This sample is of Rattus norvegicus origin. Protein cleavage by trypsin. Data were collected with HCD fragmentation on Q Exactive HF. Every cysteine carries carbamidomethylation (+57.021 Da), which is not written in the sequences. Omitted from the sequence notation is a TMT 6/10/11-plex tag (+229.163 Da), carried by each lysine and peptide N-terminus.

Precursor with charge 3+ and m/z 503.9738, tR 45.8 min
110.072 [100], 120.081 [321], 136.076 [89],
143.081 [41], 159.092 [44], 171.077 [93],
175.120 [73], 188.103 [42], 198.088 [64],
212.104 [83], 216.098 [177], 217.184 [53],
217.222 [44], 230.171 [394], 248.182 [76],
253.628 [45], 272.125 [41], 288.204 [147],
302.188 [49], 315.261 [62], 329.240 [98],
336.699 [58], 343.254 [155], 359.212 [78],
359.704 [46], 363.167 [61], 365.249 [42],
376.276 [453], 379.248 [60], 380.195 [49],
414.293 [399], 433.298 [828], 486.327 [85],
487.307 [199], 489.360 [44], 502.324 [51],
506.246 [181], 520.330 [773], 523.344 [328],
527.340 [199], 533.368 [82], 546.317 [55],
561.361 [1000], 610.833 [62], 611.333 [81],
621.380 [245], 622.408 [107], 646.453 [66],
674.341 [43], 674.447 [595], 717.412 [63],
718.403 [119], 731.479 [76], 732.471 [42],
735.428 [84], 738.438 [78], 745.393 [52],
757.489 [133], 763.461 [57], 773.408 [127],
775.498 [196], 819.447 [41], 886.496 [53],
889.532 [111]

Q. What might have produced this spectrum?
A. LAFLTNTSGK
Assignment confidence: 99%
Other possibilities: none

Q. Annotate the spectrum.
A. b3 (561.361), y2 (433.298), y3 (520.330), b4 (674.447), y1 (376.276), b2 (414.293), cleaved tag (230.171), F immonium (120.081), y4 (621.380), b5 (775.498), int(TN) (216.098), b1 (343.254), b5-H2O (757.489), y5-NH3 (718.403), b6 (889.532), y5 (735.428), a3 (533.368), y5-H2O^2+ (359.212), a4 (646.453), int(TN-H2O) (198.088), y5-H2O (717.412), a1 (315.261), y3-H2O (502.324), y4-H2O^2+ (302.188), y5-NH3^2+ (359.704), int(TN-CO) (188.103), y6-NH3 (819.447)